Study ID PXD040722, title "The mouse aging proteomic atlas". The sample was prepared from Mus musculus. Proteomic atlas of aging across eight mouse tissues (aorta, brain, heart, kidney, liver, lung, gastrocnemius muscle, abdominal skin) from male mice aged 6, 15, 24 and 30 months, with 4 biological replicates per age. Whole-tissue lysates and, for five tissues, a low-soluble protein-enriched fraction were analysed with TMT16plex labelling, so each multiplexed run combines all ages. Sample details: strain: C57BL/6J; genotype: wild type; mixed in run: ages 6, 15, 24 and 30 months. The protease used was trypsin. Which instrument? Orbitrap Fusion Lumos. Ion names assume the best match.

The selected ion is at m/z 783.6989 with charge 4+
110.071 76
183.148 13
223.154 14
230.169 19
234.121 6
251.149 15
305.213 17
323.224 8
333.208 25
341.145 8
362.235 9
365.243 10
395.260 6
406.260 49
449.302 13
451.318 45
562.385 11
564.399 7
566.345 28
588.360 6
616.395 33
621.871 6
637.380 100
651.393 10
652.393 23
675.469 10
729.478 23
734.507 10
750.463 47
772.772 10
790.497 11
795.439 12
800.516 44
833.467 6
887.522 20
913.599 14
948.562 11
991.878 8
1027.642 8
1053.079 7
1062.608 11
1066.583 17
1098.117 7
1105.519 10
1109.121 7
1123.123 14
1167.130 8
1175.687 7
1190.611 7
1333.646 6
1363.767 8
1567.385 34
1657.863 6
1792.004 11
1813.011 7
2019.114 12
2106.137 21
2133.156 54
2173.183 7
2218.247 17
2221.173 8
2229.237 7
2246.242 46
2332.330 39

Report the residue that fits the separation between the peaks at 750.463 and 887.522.
With a residue mass of 137.059, histidine (H) matches the gap of 137.059.

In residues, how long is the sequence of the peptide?
The peptide is 23 residues long.

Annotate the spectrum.
451.318 y1
566.345 y2
637.380 y3
750.463 y4
887.522 y5
1363.767 y22^2
406.260 b1
616.395 b3
729.478 b4
800.516 b5
913.599 b6
1027.642 b7
1792.004 b14
1066.583 b17^2
1123.123 b18^2
223.154 int LH-CO
251.149 int LH
341.145 int PEN
395.260 int PILA
110.071 immonium H
305.213 whole tag

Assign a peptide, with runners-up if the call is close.
- (tmtpro)-TPILAINPIDRPGEPENLHIADK(tmtpro) (99%)